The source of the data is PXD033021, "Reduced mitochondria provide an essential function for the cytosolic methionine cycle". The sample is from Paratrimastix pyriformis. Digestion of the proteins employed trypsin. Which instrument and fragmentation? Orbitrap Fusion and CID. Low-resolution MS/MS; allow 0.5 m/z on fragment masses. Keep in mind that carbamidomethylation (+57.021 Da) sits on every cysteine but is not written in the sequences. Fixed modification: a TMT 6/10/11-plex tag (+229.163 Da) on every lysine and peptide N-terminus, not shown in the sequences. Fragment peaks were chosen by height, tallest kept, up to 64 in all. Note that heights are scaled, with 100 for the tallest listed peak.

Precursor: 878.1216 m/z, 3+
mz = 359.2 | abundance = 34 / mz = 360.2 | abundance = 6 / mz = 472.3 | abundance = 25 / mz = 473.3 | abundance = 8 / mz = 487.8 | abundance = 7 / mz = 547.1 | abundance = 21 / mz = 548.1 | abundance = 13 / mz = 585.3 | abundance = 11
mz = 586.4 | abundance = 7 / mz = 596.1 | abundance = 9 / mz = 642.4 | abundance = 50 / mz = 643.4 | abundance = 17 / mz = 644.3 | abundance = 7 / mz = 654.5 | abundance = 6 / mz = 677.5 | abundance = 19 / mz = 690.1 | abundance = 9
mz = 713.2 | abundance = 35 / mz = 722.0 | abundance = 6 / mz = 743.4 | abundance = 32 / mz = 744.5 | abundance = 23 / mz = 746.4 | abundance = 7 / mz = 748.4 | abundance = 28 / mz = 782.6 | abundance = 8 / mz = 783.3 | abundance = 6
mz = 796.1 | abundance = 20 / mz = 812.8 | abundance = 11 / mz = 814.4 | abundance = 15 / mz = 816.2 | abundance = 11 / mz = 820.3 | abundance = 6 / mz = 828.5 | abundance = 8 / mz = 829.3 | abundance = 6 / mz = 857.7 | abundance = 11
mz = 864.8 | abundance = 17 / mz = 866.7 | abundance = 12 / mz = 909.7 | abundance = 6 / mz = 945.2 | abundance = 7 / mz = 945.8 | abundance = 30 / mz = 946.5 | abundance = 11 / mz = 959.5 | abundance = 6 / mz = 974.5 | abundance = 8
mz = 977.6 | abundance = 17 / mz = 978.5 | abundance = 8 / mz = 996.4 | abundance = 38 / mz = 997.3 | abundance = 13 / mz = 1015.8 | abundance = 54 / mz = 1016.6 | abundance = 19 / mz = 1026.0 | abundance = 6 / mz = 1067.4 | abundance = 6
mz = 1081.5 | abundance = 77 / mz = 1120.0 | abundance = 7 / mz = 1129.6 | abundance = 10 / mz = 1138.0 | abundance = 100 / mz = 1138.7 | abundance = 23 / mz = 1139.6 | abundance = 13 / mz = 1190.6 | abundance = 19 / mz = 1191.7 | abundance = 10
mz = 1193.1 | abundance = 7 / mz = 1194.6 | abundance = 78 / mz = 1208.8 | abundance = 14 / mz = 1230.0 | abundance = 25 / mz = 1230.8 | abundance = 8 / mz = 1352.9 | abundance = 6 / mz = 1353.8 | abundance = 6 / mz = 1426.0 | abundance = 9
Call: FGLPCGLTN[Deamidated]YAACYATGLLLAR - probable
PTMs: deamidation on N9 | Elemental formula: C116[13C]4H187N28[15N]O33S2 | Monoisotopic mass: 2631.3392 Da | Precursor mass error: +1.4 ppm | Matched intensity: 65% | Backbone bonds with an ion: 15 of 21 | Taxon: Paratrimastix pyriformis | Order taken from the database: F1-L3, P4-L7, T8-N9
Peak identities: 1138.0 b19^2+, 1194.6 b20^2+, 1015.8 b17-H2O^2+, 642.4 y6, 996.4 b16^2+, 713.2 b11^2+, 359.2 y3, 743.4 y7, 945.8 b15^2+, 748.4 b12^2+, 472.3 y4, 1230.0 b21^2+, 547.1 b3, 1190.6 b9, 677.5 b10^2+, 977.6 y9, 643.4 y6 isotope, 814.4 y8, 1208.8 y11, 946.5 a7, 585.3 y5, 1191.7 b9 isotope, 828.5 b13^2+, 978.5 y9 isotope, 974.5 b7, 473.3 y4 isotope, 487.8 b7^2+, 722.0 y13^2+, 360.2 y3 isotope, 909.7 b14^2+, 959.5 y9-H2O